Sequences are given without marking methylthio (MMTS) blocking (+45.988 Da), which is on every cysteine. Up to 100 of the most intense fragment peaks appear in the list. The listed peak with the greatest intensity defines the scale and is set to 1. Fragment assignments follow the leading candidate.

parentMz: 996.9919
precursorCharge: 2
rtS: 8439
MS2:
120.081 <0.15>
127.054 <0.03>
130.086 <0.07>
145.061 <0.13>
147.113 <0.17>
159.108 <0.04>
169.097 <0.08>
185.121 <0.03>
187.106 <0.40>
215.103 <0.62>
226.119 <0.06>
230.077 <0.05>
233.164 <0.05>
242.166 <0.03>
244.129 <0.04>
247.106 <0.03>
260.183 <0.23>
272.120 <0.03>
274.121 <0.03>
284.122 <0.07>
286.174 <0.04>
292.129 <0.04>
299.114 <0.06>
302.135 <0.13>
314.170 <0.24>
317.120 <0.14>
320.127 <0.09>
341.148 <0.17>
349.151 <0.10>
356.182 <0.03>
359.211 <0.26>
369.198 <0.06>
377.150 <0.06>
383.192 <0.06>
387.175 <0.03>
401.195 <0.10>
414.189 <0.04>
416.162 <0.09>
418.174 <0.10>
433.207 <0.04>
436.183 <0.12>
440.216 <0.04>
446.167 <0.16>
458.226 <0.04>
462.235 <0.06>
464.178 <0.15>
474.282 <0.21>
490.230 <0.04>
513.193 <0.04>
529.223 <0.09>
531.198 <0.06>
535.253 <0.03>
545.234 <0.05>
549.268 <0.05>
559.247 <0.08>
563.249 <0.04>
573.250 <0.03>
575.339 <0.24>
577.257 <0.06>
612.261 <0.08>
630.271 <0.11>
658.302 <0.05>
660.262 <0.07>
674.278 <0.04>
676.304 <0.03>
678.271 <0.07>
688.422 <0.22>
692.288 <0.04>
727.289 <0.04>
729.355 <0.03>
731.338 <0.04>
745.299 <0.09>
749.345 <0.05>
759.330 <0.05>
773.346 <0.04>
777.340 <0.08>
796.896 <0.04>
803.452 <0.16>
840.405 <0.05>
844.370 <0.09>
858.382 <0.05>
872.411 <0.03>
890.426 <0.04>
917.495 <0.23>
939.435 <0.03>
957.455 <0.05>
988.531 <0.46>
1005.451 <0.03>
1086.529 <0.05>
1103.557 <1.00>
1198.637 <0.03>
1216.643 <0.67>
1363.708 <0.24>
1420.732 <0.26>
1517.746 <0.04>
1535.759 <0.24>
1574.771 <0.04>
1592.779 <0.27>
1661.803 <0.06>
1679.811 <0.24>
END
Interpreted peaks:
- 147.113: y(1)
- 575.339: y(5)
- 688.422: y(6)
- 803.452: y(7)
- 917.495: y(8)
- 988.531: y(9)
- 1103.557: y(10)
- 1216.643: y(11)
- 1363.708: y(12)
- 1420.732: y(13)
- 1535.759: y(14)
- 1592.779: y(15)
- 796.896: y(15)^2
- 1679.811: y(16)
- 840.405: y(16)^2
- 215.103: b(2)
- 314.170: b(3)
- 458.226: b(5)
- 573.250: b(6)
- 630.271: b(7)
- 777.340: b(8)
- 890.426: b(9)
- 1005.451: b(10)
- 130.086: y(1)-NH3
- 1086.529: y(10)-NH3
- 1198.637: y(11)-H2O
- 1517.746: y(14)-H2O
- 1574.771: y(15)-H2O
- 1661.803: y(16)-H2O
- 383.192: b(4)-H2O
- 440.216: b(5)-H2O
- 612.261: b(7)-H2O
- 759.330: b(8)-H2O
- 872.411: b(9)-H2O
- 187.106: a(2)
- 286.174: a(3)
- 749.345: a(8)
- 145.061: SG internal
- 226.119: VSG-H2O internal
- 230.077: ND internal
- 244.129: VSG internal
- 284.122: DVS-H2O internal
- 302.135: DVS internal
- 320.127: N[Deamidated]GF internal
- 433.207: N[Deamidated]GFI internal
- 120.081: imm F
Suggested sequence: VDVSGN[Deamidated]GFIDANDLTDVLK - 99%
Modified residues: deamidation on N6
Chemical formula: C86H137N21O33
Monoisotopic mass: 1991.9688 Da
Precursor error: +0.2 ppm
Matched intensity: 66%
Cleavages seen: 14 of 18
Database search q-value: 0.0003
Source protein: Lymphocyte cytosolic protein 1 (LCP1, A0A8V0XLM7)
Residues: 61-79
Protein's organism: Gallus gallus
Measured neutral mass: 1991.969 Da
Order not fixed by the main ion series: V1-D2, T15-L18

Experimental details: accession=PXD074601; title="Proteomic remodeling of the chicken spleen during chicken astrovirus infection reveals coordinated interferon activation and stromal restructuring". Source species: Gallus gallus. Digestion enzyme: trypsin. Acquisition instrument: Q Exactive.